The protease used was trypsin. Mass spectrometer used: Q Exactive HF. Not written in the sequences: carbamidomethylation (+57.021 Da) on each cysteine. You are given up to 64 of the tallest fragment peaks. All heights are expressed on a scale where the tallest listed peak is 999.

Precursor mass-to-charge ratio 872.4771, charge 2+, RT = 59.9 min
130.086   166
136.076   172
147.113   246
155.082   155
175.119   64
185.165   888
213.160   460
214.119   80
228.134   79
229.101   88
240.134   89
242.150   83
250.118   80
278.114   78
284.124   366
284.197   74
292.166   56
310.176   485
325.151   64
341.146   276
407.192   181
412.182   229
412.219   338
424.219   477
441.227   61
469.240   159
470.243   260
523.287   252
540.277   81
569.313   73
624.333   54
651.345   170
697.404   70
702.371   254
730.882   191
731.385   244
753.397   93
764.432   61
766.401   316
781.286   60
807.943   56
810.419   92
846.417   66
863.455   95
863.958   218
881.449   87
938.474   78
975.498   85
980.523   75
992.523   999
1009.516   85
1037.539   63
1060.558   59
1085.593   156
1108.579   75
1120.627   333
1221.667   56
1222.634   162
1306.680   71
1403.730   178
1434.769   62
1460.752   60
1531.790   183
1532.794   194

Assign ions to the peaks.
130.086 y1-NH3 | 136.076 imm Y | 147.113 y1 | 155.082 internal-GP | 185.165 a2 | 213.160 b2 | 214.119 internal-VN | 228.134 internal-QV | 229.101 internal-PM | 242.150 internal-IQ | 250.118 internal-NY-CO | 278.114 internal-NY | 284.124 internal-PGE | 284.197 b3 | 292.166 y2-H2O | 310.176 y2 | 341.146 internal-GPGE | 407.192 y3-NH3 | 412.219 internal-PGEK | 424.219 y3 | 470.243 internal-PMIQ | 523.287 y4 | 569.313 internal-PMIQV | 624.333 b7 | 651.345 y5 | 702.371 y12^2+ | 730.882 y13^2+ | 731.385 y13^2+ isotope | 764.432 y6 | 766.401 y14^2+ | 863.958 precursor-NH3^2+ | 975.498 y8-NH3 | 980.523 b10 | 992.523 y8 | 1120.627 y9 | 1221.667 b12 | 1306.680 y11 | 1403.730 y12 | 1434.769 b14 | 1460.752 y13 | 1531.790 y14 | 1532.794 y14 isotope

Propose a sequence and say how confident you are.
VIAGPGEKPMIQVNYK
Posterior probability: 99%
Lower-ranked matches: n/a

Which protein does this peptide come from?
Heat shock cognate 70 kDa protein (KK1_006766, A0A151U4E0), residues 97 to 112.